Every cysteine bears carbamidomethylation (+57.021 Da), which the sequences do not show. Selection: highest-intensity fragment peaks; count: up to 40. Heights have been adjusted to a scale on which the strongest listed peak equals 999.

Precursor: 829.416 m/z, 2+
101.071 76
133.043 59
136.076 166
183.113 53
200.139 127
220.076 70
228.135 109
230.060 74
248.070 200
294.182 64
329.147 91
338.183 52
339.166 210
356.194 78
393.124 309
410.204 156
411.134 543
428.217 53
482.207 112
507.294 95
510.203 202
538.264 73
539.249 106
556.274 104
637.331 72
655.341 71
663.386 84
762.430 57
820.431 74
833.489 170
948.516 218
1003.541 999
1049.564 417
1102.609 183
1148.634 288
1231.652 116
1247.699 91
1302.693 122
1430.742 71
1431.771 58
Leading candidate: CSYVVTN(+0.98)GLGVNVFK
P(correct): 99%
Competing matches: none found
PTMs: deamidation on N7; Theoretical neutral mass: 1656.8181 Da; Intensity explained: 52%; Bonds covered: 9 of 14; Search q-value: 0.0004; Observed mass: 1656.817 Da; Order not shown by the fragments: C1-S2, G8-L9, G10-V11, N12-V13, F14-K15
Annotated peaks: a1 = 133.043, imm. Y = 136.076, a2 = 220.076, internal-GLG = 228.135, b2-H2O = 230.060, b2 = 248.070, y2 = 294.182, b3-H2O = 393.124, b3 = 411.134, a4 = 482.207, y4 = 507.294, b4 = 510.203, y6 = 663.386, y8 = 833.489, y9 = 948.516, y10 = 1049.564, y11 = 1148.634, y12 = 1247.699

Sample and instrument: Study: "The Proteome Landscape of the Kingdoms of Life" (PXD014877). Conditions of this sample: organism: Gallus gallus; fraction: high-pH fraction 7. For digestion, trypsin was used. Spectra were acquired by HCD fragmentation; the instrument was Q Exactive.